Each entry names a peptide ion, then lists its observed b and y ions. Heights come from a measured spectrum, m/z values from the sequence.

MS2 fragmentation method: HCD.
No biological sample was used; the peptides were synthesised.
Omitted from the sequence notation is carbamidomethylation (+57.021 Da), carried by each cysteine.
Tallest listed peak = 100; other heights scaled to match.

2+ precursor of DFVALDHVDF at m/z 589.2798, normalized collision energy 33
    263.103;100 "b2"
    816.389;33 "y7"
    362.171;22 "b3"
    915.457;16 "y8"
    517.241;13 "y4"
    166.086;12 "y1"
    745.352;12 "y6"
    632.267;10 "y5"
    433.208;6 "b4"
    281.113;5 "y2"
    798.378;5 "b7"
    897.446;3 "b8"
    1012.473;3 "b9"

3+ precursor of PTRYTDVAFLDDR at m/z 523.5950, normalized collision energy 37
    734.347;100 "b6"
    290.146;77 "y2"
    367.677;63 "b6^2+"
    665.325;48 "y5"
    736.362;40 "y6"
    518.257;39 "y4"
    175.119;38 "y1"
    405.173;30 "y3"
    833.415;23 "b7"
    904.452;19 "b8"
    835.431;6 "y7"
    355.209;5 "b3"
    368.685;5 "y6^2+"
    417.211;4 "b7^2+"
    619.320;4 "b5"
    1051.521;3 "b9"
    199.108;2 "b2"
    259.632;2 "y4^2+"
    310.164;2 "b5^2+"
    333.166;2 "y5^2+"
    950.458;1 "y8"

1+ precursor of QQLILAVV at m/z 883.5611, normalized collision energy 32
    370.208;100 "b3"
    257.124;82 "b2"
    483.293;39 "b4"
    596.377;11 "b5"
    667.414;10 "b6"
    401.276;6 "y4"
    766.482;6 "b7"

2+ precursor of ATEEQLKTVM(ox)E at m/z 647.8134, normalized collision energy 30
    295.096;100 "y2"
    173.092;77 "b2"
    623.307;53 "y5"
    736.391;53 "y6"
    993.492;39 "y8"
    864.450;34 "y7"
    148.060;21 "y1"
    497.250;19 "y8^2+"
    1000.531;18 "b9"
    901.463;16 "b8"
    1122.535;15 "y9"
    302.135;14 "b3"
    672.320;14 "b6"
    431.177;13 "b4"
    559.236;13 "b5"
    394.164;12 "y3"

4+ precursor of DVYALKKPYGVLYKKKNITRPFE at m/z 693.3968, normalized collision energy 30
    977.051;100 "y16^2+"
    852.828;72 "y21^3+"
    798.474;44 "y20^3+"
    876.457;40 "y7"
    215.103;35 "b2"
    846.993;26 "y14^2+"
    768.948;24 "y12^2+"
    1004.552;24 "y8"
    774.795;23 "y19^3+"
    378.166;21 "b3"
    1041.099;19 "y17^2+"
    694.402;18 "y17^3+"
    649.330;17 "y5"
    449.203;16 "b4"
    712.406;15 "y11^2+"
    762.414;14 "y6"
    148.060;13 "y1"
    1132.647;13 "y9"
    566.827;12 "y9^2+"
    630.875;11 "y10^2+"
    737.100;11 "y18^3+"
    928.525;11 "y15^2+"
    392.182;10 "y3"
    651.703;10 "y16^3+"
    818.477;9 "b7"
    502.780;7 "y8^2+"
    512.968;5 "y12^3+"
    1105.146;5 "y18^2+"
    548.283;4 "y4"
    562.287;3 "b5"
    589.678;3 "b15^3+"
    632.377;3 "b16^3+"
    674.387;3 "b12^2+"
    884.014;3 "b15^2+"
    1260.742;3 "y10"
    295.129;2 "y2"

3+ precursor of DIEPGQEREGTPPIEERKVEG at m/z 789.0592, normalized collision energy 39
    1004.508;100 "y18^2+"
    1056.568;85 "y9"
    229.118;84 "b2"
    717.389;60 "y6"
    846.432;47 "y7"
    1153.621;46 "y10"
    577.314;44 "y10^2+"
    588.346;33 "y5"
    959.516;33 "y8"
    528.788;27 "y9^2+"
    955.982;15 "y17^2+"
    798.921;13 "y14^2+"
    967.466;11 "b17^2+"
    432.245;10 "y4"
    1069.030;10 "y19^2+"
    358.161;7 "b3"
    863.442;5 "y15^2+"
    1212.549;5 "b11"
    1311.690;5 "y12"
    1254.669;4 "y11"
    1440.733;4 "y13"
    359.198;2 "y6^2+"

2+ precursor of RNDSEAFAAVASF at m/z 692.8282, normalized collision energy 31
    962.433;100 "b9"
    446.201;89 "b8^2+"
    481.720;56 "b9^2+"
    253.118;42 "y2"
    1061.501;32 "b10"
    891.396;30 "b8"
    166.086;26 "y1"
    1132.538;24 "b11"
    410.683;23 "b7^2+"
    820.358;21 "b7"
    531.254;15 "b10^2+"
    673.290;15 "b6"
    324.155;9 "y3"
    386.178;3 "b3"
    473.210;3 "b4"
    566.773;3 "b11^2+"
    602.253;3 "b5"
    337.149;2 "b6^2+"
    423.224;2 "y4"
    1219.570;2 "b12"
    494.261;1 "y5"

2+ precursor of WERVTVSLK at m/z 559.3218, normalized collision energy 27
    971.531;100 "b8"
    147.113;99 "y1"
    858.447;66 "b7"
    260.197;37 "y2"
    771.415;32 "b6"
    347.229;31 "y3"
    401.761;22 "y7^2+"
    429.727;13 "b7^2+"
    672.346;10 "b5"
    446.297;6 "y4"
    547.345;5 "y5"
    646.413;5 "y6"
    316.129;4 "b2"
    571.299;4 "b4"
    802.515;4 "y7"
    486.269;3 "b8^2+"
    931.557;3 "y8"
    386.211;2 "b6^2+"
    466.282;2 "y8^2+"

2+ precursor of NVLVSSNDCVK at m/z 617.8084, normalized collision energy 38
    214.119;100 "b2"
    809.346;57 "y7"
    327.203;44 "b3"
    406.212;29 "y3"
    908.414;29 "y8"
    1021.498;23 "y9"
    722.314;16 "y6"
    521.239;13 "y4"
    635.282;10 "y5"
    147.113;6 "y1"
    246.181;5 "y2"
    426.271;1 "b4"

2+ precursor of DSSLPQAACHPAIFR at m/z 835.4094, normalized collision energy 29
    634.322;100 "y11^2+"
    1267.636;79 "y11"
    603.361;30 "y5"
    1042.525;26 "y9"
    971.488;22 "y8"
    900.451;18 "y7"
    740.420;14 "y6"
    290.098;12 "b3"
    690.864;8 "y12^2+"
    322.187;7 "y2"
    1170.584;7 "y10"
    175.119;6 "y1"
    521.766;4 "y9^2+"
    777.896;4 "y14^2+"
    1067.458;4 "b10"
    435.271;3 "y3"
    585.795;3 "y10^2+"
    203.066;2 "b2"
    403.182;2 "b4"
    500.235;2 "b5"
    506.309;2 "y4"
    699.331;2 "b7"
    1348.631;2 "b13"

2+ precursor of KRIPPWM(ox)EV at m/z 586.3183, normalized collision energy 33
    778.472;100 "b6"
    463.257;69 "b7^2+"
    285.203;52 "b2"
    398.287;47 "b3"
    774.349;43 "y6"
    495.340;31 "b4"
    527.779;31 "b8^2+"
    394.164;29 "y3"
    925.508;29 "b7"
    118.086;19 "y1"
    389.740;18 "b6^2+"
    677.296;16 "y5"
    592.393;13 "b5"
    887.433;11 "y7"

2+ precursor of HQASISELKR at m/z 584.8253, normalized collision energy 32
    903.526;100 "y8"
    266.125;54 "b2"
    1031.584;47 "y9"
    832.489;26 "y7"
    175.119;17 "y1"
    632.373;12 "y5"
    516.296;11 "y9^2+"
    337.162;6 "b3"
    416.298;6 "y3"
    745.457;6 "y6"
    866.437;3 "b8"
    994.532;3 "b9"
    303.214;2 "y2"
    424.194;2 "b4"
    537.278;2 "b5"
    545.341;2 "y4"
    753.353;2 "b7"
    416.748;1 "y7^2+"